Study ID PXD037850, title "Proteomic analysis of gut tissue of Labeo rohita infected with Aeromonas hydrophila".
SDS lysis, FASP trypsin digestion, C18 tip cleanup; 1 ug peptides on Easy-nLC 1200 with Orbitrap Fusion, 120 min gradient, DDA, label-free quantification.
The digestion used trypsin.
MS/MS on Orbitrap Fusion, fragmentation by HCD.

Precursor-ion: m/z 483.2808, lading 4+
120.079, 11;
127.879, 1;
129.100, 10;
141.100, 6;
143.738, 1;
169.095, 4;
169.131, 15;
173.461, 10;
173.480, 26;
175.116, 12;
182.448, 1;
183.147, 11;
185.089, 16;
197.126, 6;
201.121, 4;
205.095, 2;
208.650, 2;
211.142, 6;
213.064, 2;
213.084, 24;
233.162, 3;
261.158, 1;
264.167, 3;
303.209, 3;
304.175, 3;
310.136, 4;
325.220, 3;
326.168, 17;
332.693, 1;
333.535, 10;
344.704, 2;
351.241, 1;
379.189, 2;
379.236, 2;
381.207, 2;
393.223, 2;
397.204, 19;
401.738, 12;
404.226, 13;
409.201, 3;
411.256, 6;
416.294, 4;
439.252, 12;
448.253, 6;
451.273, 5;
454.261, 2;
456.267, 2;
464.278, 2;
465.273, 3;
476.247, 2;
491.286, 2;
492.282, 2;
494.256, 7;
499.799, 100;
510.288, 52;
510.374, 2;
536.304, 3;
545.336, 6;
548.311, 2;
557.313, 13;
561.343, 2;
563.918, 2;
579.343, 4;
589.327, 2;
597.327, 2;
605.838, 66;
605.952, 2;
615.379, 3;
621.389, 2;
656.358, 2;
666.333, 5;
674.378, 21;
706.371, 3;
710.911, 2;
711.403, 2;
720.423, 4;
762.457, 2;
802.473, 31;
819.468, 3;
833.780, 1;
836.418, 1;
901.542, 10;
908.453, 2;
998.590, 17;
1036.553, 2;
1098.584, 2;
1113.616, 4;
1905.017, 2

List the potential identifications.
{"APLDIPIPDPVKEELKR": "99%"}

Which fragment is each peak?
y8^2 = 499.799 | y10^2 = 605.838 | b5 = 510.288 | y6 = 802.473 | int. PD = 213.084 | y5 = 674.378 | b4 = 397.204 | y8 = 998.590 | int. PLD = 326.168 | int. PD-CO = 185.089 | int. PV-CO = 169.131 | y9^2 = 557.313 | y10^3 = 404.226 | int. PLDI = 439.252 | y6^2 = 401.738 | y1 = 175.116 | int. PL-CO = 183.147 | y7 = 901.542 | y8^3 = 333.535 | a2 = 141.100 | y4 = 545.336 | int. PV = 197.126 | int. PL = 211.142 | y7^2 = 451.273 | b2 = 169.095 | int. PDP = 310.136 | y3 = 416.294 | b7 = 720.423 | y9 = 1113.616 | int. PLDIP = 536.304 | b3-H2O = 264.167 | y2 = 303.209 | int. PVK = 325.220 | y10-NH3^2 = 597.327 | b4-H2O = 379.189 | y8-NH3^2 = 491.286 | int. PVKE = 454.261 | b6-H2O = 589.327 | b5-H2O = 492.282 | y9-H2O^2 = 548.311 | y12^2 = 710.911 | y3^2 = 208.650 | y6-NH3^2 = 393.223 | y4^3 = 182.448